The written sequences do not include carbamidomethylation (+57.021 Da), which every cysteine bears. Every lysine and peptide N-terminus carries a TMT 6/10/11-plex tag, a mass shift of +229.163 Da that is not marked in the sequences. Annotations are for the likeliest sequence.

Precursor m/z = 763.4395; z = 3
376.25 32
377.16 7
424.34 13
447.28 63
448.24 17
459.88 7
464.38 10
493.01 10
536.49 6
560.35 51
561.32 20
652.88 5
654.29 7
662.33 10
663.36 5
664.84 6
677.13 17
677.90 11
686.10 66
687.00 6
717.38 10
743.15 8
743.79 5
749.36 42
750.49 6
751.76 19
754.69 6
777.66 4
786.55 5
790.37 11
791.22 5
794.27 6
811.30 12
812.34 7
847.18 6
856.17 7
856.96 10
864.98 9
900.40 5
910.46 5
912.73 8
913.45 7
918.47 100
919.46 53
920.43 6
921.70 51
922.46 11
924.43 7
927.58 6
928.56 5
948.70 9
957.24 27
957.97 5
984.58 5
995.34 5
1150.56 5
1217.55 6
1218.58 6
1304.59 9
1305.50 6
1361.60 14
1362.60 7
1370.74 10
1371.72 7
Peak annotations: 918.47 (b_7) | 686.10 (y_11^2) | 447.28 (y_2) | 919.46 (b_7 iso1) | 921.70 (b_16^2) | 560.35 (y_3) | 376.25 (y_1) | 957.24 (b_17^2) | 561.32 (y_3 iso1) | 1361.60 (b_12) | 424.34 (b_6^2) | 790.37 (b_5) | 464.38 (y_6^2) | 1370.74 (y_11) | 493.01 (y_7^2) | 717.38 (y_4) | 662.33 (b_4) | 1304.59 (b_11) | 864.98 (b_15^2) | 1362.60 (b_12 iso1) | 377.16 (y_1 iso1) | 1371.72 (y_11 iso1) | 927.58 (y_6) | 1305.50 (b_11 iso1) | 1217.55 (b_10) | 900.40 (b_7-18) | 652.88 (b_11^2) | 791.22 (b_5 iso1) | 786.55 (b_14^2) | 663.36 (b_4 iso1) | 928.56 (y_6 iso1) | 984.58 (y_7)
Ranking:
1. AFTIQGAPSDSGPLR(cit)IAK (strong)
Mods: citrullination on R15
Chemical formula: C97[13C]8H172N24[15N]2O30
Error: +1.1 ppm
Cleavages seen: 11 of 17
Protein's organism: Homo sapiens
Measured neutral mass: 2287.297 Da
Residues the ladder does not order: A1-I4, P8-D10, P13-L14

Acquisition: Organism(s): Homo sapiens. Digestion of the proteins employed trypsin. Instrument: Orbitrap Fusion (fragmentation by CID). Fragment m/z values are accurate only to about 0.5.